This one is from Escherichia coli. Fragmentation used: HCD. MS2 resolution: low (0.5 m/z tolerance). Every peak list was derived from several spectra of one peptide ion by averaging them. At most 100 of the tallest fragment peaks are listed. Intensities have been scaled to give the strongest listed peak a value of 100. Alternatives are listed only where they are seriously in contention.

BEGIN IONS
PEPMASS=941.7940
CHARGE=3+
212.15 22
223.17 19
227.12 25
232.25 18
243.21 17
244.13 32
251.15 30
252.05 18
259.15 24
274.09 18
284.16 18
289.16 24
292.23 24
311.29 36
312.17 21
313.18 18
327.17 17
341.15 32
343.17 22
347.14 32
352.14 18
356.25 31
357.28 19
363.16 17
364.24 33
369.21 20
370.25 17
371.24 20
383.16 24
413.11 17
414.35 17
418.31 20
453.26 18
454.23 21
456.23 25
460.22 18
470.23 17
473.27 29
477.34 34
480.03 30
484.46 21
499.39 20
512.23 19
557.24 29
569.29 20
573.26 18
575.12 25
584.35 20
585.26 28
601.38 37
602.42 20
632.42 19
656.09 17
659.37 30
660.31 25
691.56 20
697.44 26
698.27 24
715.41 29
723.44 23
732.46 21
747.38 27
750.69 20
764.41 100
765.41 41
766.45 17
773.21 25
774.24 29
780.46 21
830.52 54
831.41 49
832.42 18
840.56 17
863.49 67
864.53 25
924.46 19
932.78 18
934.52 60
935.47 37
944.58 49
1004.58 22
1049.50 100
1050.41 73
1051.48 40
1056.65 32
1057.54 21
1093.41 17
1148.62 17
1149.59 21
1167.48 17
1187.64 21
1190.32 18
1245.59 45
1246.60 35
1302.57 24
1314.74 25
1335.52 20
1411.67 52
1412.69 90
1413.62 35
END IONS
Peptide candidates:
  L[+6.0201]AC[+57.0215]GEEVKAEAAN[+0.9840]GNGPVDAVYQAINR 60%
  L[+6.0201]AC[+57.0215]GEEVKAEAANGN[+0.9840]GPVDAVYQAINR 35%
Too few site-determining ions to place the modification firmly.
Protein match: 2-isopropylmalate synthase (leuA, P09151); Location: 412-438
Assignments for the leading candidate:
- 289.16: y2+
- 473.27: y4+
- 601.38: y5+
- 764.41: y6+
- 863.49: y7+
- 934.52: y8+
- 1049.50: y9+
- 1148.62: y10+
- 1245.59: y11+
- 1302.57: y12+
- 830.52: y16++
- 456.23: y4-NH3+
- 584.35: y5-NH3+
- 747.38: b7-H2O+ or y6-NH3+
- 864.53: y7+ isotope
- 935.47: y8+ isotope
- 1050.41: y9+ isotope
- 1246.60: y11+ isotope